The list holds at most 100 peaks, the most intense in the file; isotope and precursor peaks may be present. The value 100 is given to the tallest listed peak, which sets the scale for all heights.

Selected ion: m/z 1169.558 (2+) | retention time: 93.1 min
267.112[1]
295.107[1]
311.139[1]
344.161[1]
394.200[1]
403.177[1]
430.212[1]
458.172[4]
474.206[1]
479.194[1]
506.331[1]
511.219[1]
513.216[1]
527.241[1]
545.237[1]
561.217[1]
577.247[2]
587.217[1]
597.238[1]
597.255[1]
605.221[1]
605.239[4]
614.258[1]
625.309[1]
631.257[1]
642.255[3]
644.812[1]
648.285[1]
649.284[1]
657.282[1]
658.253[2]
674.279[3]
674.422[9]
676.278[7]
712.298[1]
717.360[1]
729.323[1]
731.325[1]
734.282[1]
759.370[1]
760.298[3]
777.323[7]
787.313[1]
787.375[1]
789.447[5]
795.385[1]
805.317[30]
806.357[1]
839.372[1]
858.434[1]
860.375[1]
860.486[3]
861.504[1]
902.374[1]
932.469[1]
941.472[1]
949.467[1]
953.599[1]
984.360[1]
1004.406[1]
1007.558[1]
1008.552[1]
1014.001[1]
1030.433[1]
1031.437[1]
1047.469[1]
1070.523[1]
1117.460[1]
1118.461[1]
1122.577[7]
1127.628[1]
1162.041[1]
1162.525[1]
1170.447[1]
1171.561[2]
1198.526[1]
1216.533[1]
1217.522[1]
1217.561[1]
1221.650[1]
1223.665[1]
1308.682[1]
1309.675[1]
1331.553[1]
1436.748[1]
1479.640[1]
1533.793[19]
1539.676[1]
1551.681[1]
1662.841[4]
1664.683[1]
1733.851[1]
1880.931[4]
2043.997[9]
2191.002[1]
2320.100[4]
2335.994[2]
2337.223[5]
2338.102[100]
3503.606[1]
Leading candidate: MYYFAEPQSVDFADPAFLVK - very strong, 99%
Matched intensity: 82%
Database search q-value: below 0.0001
Observed mass: 2337.101 Da
Order taken from the database: M1-Y2, P15-A16, F17-K20
Peaks accounted for:
p: 2338.102
b(6): 805.317
y(14): 1533.793
y(18): 2043.997
y(6): 674.422
y(10): 1122.577
a(6): 777.323
b(5): 676.278
y(7): 789.447
y(17): 1880.931
b(3): 458.172
b(4): 605.239
y(15): 1662.841
y(8): 860.486
a(4): 577.247
b(10): 1216.533
y(9): 1007.558
YFAE internal: 511.219
y(13): 1436.748
b(6)-H2O: 787.313
y(16): 1733.851
y(4): 506.331
a(5): 648.285
b(10)-H2O: 1198.526
y(11): 1221.650
y(12): 1308.682
b(9) 13C: 1118.461
b(9): 1117.460
y(18)-NH3²⁺: 1014.001
a(2): 267.112
YF internal: 311.139
b(8): 1030.433
y(16)-H2O²⁺: 858.434
b(11): 1331.553
b(7): 902.374
YYFA internal: 545.237
y(17)-NH3²⁺: 932.469
PQSVD internal: 527.241
b(14): 1664.683
b(2): 295.107

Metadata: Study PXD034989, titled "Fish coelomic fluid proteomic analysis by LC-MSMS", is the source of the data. Digestion was done with trypsin. Run on timsTOF Pro.